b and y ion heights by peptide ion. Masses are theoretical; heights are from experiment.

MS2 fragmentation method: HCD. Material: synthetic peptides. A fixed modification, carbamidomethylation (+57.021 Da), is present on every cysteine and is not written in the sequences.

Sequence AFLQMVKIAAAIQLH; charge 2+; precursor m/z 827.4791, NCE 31
156.077 100 y1
219.113 26 b2
269.161 34 y2
332.197 15 b3
397.219 14 y3
460.255 14 b4
501.794 2 b9(2+)
510.303 8 y4
537.312 5 b10(2+)
572.831 5 b11(2+)
581.341 8 y5
591.296 15 b5
652.378 8 y6
661.884 7 y12(2+)
690.364 16 b6
718.426 10 y13(2+)
723.415 15 y7
818.459 4 b7
836.499 14 y8
931.543 15 b8
964.594 20 y9
1002.581 6 b9
1063.662 10 y10
1073.618 4 b10
1144.655 12 b11
1194.703 9 y11
1257.739 5 b12
1385.797 6 b13
1498.881 4 b14

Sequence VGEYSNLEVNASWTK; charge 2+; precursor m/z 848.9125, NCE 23
147.113 10 y1
157.097 10 b2
248.160 26 y2
286.140 37 b3
434.240 15 y3
449.203 18 b4
521.272 23 y4
536.235 7 b5
592.309 15 y5
650.278 9 b6
706.346 76 y12(2+)
706.352 76 y6
763.362 18 b7
770.868 5 y13(2+)
799.378 13 y14(2+)
805.420 45 y7
892.405 16 b8
934.463 100 y8
991.473 11 b9
1047.547 39 y9
1105.516 5 b10
1161.590 42 y10
1176.553 10 b11
1248.622 62 y11
1263.585 8 b12
1411.685 19 y12
1550.712 5 b14

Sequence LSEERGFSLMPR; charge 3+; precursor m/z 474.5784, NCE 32
175.119 3 y1
201.123 4 b2
272.172 5 y2
403.212 4 y3
404.213 1 y7(2+)
482.263 5 y8(2+)
516.296 2 y4
546.785 17 y9(2+)
603.328 5 y5
611.306 30 y10(2+)
615.310 1 b5
654.822 100 y11(2+)
750.397 1 y6
807.418 4 y7
819.400 1 b7
906.432 2 b8
1019.516 1 b9

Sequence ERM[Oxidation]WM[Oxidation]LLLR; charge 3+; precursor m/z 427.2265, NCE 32
175.119 43 y1
201.147 2 y3(2+)
217.097 2 b3(2+)
286.151 5 b2
288.203 51 y2
310.136 3 b4(2+)
383.654 4 b5(2+)
401.287 76 y3
433.186 13 b3
514.371 100 y4
575.815 1 y8(2+)
619.266 24 b4
661.407 7 y5
766.301 8 b5
879.385 2 b6

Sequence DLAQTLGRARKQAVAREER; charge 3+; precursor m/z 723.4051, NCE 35
175.119 100 y1
229.118 32 b2
300.155 10 b3
304.162 37 y2
380.209 1 y6(2+)
415.728 1 y7(2+)
428.214 2 b4
433.204 4 y3
479.757 1 y8(2+)
529.262 3 b5
541.807 7 b10(2+)
543.804 3 y9(2+)
605.854 6 b11(2+)
621.855 1 y10(2+)
657.373 5 y11(2+)
669.884 3 b12(2+)
705.402 2 b13(2+)
754.936 2 b14(2+)
763.935 2 y13(2+)
790.455 4 b15(2+)
820.477 2 y14(2+)
830.448 2 y7
855.468 2 b8
868.506 11 b16(2+)
871.001 2 y15(2+)
933.027 12 b17(2+)
958.506 2 y8
970.548 1 y17(2+)
997.548 13 b18(2+)
1086.601 1 y9

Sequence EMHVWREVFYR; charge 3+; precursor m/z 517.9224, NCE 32
175.119 11 y1
261.090 1 b2
338.182 3 y2
398.149 9 b3
420.203 1 b6(2+)
435.235 10 y6(2+)
484.724 1 b7(2+)
485.251 11 y3
497.218 2 b4
528.275 82 y7(2+)
534.258 1 b8(2+)
577.809 100 y8(2+)
584.319 6 y4
646.338 72 y9(2+)
689.324 1 b10(2+)
711.859 8 y10(2+)
713.362 7 y5

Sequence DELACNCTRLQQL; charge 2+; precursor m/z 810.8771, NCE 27
132.102 10 y1
245.077 100 b2
260.160 48 y2
358.161 82 b3
388.219 8 y3
596.782 8 y9(2+)
657.404 17 y5
681.300 8 b11(2+)
688.842 16 y11(2+)
745.330 34 b12(2+)
758.452 21 y6
918.483 22 y7
1032.526 41 y8
1120.451 16 b9
1192.556 56 y9
1233.535 17 b10
1263.593 35 y10
1361.594 28 b11

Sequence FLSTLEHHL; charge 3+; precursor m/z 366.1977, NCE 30
132.102 12 y1
203.614 2 y3(2+)
261.160 16 b2
269.161 100 y2
324.677 16 y5(2+)
348.192 2 b3
375.201 22 y6(2+)
406.220 50 y3
418.717 24 y7(2+)
475.259 2 y8(2+)
535.262 63 y4
648.346 59 y5
749.394 26 y6
836.426 30 y7

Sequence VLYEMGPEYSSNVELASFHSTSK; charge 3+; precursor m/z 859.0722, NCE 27
147.113 8 y1
213.160 56 b2
234.145 5 y2
335.193 5 y3
376.223 19 b3
422.225 10 y4
505.266 27 b4
559.283 12 y5
636.306 8 b5
703.849 4 y13(2+)
706.352 10 y6
747.365 13 y14(2+)
793.384 24 y7
828.897 17 y15(2+)
864.421 29 y8
941.945 68 y17(2+)
970.455 100 y18(2+)
977.505 22 y9
1035.975 53 y19(2+)
1100.497 23 y20(2+)
1106.548 32 y10
1182.028 28 y21(2+)
1319.659 9 y12
1406.691 7 y13
1493.723 15 y14

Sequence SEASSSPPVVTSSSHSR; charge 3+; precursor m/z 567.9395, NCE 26
175.119 1 y1
217.082 39 b2
243.625 1 y4(2+)
262.151 1 y2
287.141 1 y5(2+)
288.119 11 b3
330.657 1 y6(2+)
375.151 3 b4
381.180 1 y7(2+)
399.210 1 y3
430.715 1 y8(2+)
462.183 1 b5
486.242 1 y4
528.775 4 y10(2+)
549.215 1 b6
573.274 2 y5
577.302 100 y11(2+)
620.818 19 y12(2+)
660.306 5 y6
664.334 13 y13(2+)
707.850 20 y14(2+)
743.368 34 y15(2+)
761.354 10 y7
842.389 1 b9
860.422 6 y8
941.457 1 b10
959.490 2 y9
1056.543 8 y10
1153.596 5 y11
1240.628 1 y12

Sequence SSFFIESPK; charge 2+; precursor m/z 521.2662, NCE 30
147.113 7 y1
175.071 27 b2
244.166 28 y2
287.166 1 y5(2+)
322.140 12 b3
331.198 28 y3
360.700 3 y6(2+)
434.234 18 y7(2+)
460.240 27 y4
469.208 5 b4
477.750 1 y8(2+)
573.324 76 y5
582.292 1 b5
720.393 100 y6
867.461 50 y7
954.493 5 y8